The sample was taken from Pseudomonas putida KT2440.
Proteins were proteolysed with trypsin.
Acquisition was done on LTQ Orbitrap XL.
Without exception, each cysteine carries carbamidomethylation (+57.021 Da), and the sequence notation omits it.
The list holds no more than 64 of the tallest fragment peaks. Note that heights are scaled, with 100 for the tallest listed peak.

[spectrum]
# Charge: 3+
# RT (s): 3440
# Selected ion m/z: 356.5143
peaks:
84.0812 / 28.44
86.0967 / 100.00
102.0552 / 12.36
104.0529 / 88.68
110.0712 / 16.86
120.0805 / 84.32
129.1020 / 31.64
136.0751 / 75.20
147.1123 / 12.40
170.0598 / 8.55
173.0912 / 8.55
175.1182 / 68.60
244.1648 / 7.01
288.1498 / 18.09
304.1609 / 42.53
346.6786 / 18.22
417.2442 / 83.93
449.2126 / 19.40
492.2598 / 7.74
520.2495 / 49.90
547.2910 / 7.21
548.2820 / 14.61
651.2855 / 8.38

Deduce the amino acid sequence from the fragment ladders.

The precursor at m/z 356.5143, charge 3+, has a neutral mass of 1066.521 Da.

Start at 19.018 (water plus a proton) and follow the y series from the C-terminus:
y1 175.1182: +156.1004 = R
y2 304.1609: +129.0427 = E
y3 417.2442: +113.0833 = L/I
y4 548.2820: +131.0378 = M
Delta mass, final y ion to intact peptide (MH+): 519.25 = a gap, left open

b series, read from the N-terminus, beginning at a proton (1.007):
b ion 449.2126: +448.2053 = a gap, left open
b ion 520.2495: +71.0369 = A
b ion 651.2855: +131.0360 = M
Spacing between the final b ion and MH+ minus water: 398.23 = a gap, left open

Reading, N- to C-terminus: [448.2053]AMLER (unresolved stretches are given as masses). Leu and Ile weigh the same, so both are written L.

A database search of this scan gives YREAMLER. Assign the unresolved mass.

The gap of 448.2053 is YRE, calculated 448.207.
Peptide mass: 1066.523 Da (calculated).

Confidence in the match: secure, 99%
What each peak is:
ion	m/z
imm. L/I	86.0967
imm. E	102.0552
imm. M	104.0529
imm. Y	136.0751
y_1	175.1182
y_2	304.1609
y_3	417.2442
b_3	449.2126
b_4	520.2495
y_4	548.2820
b_5	651.2855